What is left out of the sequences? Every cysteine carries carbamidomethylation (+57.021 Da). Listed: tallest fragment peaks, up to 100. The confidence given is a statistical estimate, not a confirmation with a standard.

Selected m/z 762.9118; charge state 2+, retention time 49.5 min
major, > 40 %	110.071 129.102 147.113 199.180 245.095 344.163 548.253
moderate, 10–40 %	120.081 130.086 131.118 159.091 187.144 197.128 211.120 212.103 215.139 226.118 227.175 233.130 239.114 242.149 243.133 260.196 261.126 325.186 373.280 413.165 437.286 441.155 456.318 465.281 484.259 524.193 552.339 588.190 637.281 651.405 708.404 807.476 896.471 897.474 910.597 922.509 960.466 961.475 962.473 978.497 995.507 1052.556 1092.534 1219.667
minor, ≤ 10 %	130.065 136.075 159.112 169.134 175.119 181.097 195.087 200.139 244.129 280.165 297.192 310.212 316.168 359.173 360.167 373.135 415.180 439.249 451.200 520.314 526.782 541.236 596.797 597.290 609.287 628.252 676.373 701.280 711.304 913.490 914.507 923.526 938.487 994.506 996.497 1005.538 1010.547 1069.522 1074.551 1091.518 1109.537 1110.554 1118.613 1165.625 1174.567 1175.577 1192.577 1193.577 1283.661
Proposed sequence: LQTLM[Oxidation]DVGLSYIR
Certainty: fairly confident, 90%
Calculated monoisotopic mass: 1523.8018 Da; Precursor error: +4.8 ppm; Intensity explained: 10%; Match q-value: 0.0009; Neutral mass: 1523.809 Da; Residues whose order the peaks leave open: L1-Q2, T3-L4, G8-S10, Y11-I12
Fragment assignments: [(708.404, "y(6)"), (242.149, "b(2)"), (1219.667, "y(11)-CH4SO"), (807.476, "y(7)"), (922.509, "y(8)"), (325.186, "b(3)-H2O"), (439.249, "b(4)-NH3"), (1005.538, "y(9)-CH4SO"), (175.119, "y(1)"), (136.075, "imm. Y"), (1069.522, "y(9)"), (1074.551, "b(10)"), (1283.661, "y(11)"), (1118.613, "y(10)-CH4SO"), (1010.547, "b(10)-CH4SO")]

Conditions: Protein digestion was performed with trypsin. Spectra were acquired by HCD fragmentation; the instrument was Q Exactive.